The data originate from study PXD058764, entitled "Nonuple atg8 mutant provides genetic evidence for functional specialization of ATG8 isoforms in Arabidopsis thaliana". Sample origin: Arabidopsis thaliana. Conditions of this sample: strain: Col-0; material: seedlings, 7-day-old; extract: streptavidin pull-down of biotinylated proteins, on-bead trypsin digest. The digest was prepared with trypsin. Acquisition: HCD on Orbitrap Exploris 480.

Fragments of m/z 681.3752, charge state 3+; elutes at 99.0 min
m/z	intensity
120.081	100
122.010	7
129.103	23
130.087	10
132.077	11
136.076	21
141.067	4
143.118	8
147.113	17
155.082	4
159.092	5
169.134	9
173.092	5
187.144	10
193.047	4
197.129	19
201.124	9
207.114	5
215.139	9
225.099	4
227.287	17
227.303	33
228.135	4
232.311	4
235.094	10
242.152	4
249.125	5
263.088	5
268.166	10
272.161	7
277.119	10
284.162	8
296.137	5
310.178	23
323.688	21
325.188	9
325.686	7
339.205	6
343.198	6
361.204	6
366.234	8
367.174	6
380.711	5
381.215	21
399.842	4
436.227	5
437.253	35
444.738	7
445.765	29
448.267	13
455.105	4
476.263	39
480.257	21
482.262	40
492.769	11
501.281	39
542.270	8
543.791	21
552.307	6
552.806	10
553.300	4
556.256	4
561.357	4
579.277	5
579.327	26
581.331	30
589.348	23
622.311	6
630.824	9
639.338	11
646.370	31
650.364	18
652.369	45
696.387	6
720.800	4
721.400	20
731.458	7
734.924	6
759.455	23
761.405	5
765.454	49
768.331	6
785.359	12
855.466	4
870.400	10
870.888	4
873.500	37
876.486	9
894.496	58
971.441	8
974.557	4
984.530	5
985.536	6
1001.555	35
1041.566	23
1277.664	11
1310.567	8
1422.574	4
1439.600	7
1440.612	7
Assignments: {"y1": 147.113, "y2": 310.178, "y3": 381.215, "y4": 482.262, "y5": 581.331, "y6": 652.369, "y7": 765.454, "y8": 894.496, "y9": 1041.566, "b2": 197.129, "b3": 268.166, "b4": 339.205, "b5": 476.263, "b6": 589.348, "b7": 646.370, "b7++": 323.688, "b8": 759.455, "b9": 873.500, "b9++": 437.253, "b10": 1001.555, "b10++": 501.281, "b12": 1277.664, "b12++": 639.338, "y1-H2O": 129.103, "y1-NH3": 130.087, "y8-H2O": 876.486, "b10-NH3": 984.530, "b10-NH3++": 492.769, "b12-NH3++": 630.824, "a2": 169.134, "a5": 448.267, "a6": 561.357, "a8": 731.458, "int(TA-H2O)": 155.082, "int(TA)": 173.092, "int(VT)": 201.124, "int(LN)": 228.135, "int(FE-CO)": 249.125, "int(AVT)": 272.161, "int(FE)": 277.119, "int(AVTA)": 343.198, "F immonium": 120.081, "Y immonium": 136.076, "b10-NH3 M+1": 985.536}
Match: [Delta:H(2)C(2)]-LGAAHLGLNQFELAVTAYK (probable)
Precursor error: +2.0 ppm
Cleavages seen: 17 of 18
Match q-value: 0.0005
Order taken from the database: L1-G2